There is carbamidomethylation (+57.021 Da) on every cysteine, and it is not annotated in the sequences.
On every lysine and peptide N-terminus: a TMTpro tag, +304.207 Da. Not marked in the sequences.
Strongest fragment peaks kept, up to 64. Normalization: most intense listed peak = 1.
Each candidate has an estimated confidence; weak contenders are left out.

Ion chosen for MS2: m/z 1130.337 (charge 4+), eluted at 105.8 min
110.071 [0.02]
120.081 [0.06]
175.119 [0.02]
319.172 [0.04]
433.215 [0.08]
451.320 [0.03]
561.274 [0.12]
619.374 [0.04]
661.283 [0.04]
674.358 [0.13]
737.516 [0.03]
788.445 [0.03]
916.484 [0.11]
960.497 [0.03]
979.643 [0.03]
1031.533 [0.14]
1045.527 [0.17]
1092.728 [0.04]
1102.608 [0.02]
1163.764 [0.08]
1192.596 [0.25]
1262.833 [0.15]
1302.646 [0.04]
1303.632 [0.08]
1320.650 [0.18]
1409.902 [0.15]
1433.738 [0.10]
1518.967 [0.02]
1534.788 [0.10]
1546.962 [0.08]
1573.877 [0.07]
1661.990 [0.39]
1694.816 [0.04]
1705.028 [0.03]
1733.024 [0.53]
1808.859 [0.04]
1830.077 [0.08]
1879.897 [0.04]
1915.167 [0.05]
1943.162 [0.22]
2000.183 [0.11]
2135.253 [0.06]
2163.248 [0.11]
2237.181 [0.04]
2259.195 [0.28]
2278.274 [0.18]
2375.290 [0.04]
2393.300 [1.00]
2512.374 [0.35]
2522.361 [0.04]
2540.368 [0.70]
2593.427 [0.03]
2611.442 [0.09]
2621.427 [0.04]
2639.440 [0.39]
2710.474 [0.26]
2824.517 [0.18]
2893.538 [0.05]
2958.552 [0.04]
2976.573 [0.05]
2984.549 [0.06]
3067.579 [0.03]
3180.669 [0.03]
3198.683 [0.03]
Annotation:
  175.119 y1
  319.172 y3
  433.215 y4
  561.274 y5
  674.358 y6
  916.484 y8
  1045.527 y9
  1192.596 y10
  1320.650 y11
  1433.738 y12
  1534.788 y13
  1694.816 y14
  1808.859 y15
  1879.897 y16
  737.516 b1
  979.643 b3
  1092.728 b4
  1163.764 b5
  1262.833 b6
  1409.902 b7
  1546.962 b8
  1661.990 b9
  1733.024 b10
  1830.077 b11
  1943.162 b12
  2000.183 b13
  2163.248 b14
  2278.274 b15
  2393.300 b16
  2540.368 b17
  2639.440 b18
  2710.474 b19
  2824.517 b20
  2984.549 b21
  3198.683 b23
  1302.646 y11-H2O
  1303.632 y11-NH3
  2375.290 b16-H2O
  2522.361 b17-H2O
  2621.427 b18-H2O
  3067.579 b22-H2O
  3180.669 b23-H2O
  1518.967 a8
  1705.028 a10
  1915.167 a12
  2135.253 a14
  2512.374 a17
  2611.442 a18
  661.283 internal-PIGYDD
  110.071 H immonium
  120.081 F immonium
Leading candidate: KIELAVFHDAPIGYDDFVANCTIQFEELLQNGSR, very high
Elemental formula: C191[13C]14H315N47[15N]4O61S; Calculated mass: 4517.3186 Da; Explained intensity: 89%; Backbone bonds with an ion: 30 of 33; From protein: Protein kinase C epsilon type (Prkce, P09216); Protein positions: 78-111; Species: Rattus norvegicus

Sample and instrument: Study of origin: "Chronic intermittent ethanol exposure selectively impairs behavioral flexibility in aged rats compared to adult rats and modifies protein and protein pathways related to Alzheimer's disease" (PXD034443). The sample originates from Rattus norvegicus. Recorded for this sample: material: hippocampus; time: young adult (8 weeks old at start); tmt mix: ethanol gavage and water gavage rats; fraction: 6. The protease used was trypsin. Tandem mass spectra were obtained on Q Exactive HF.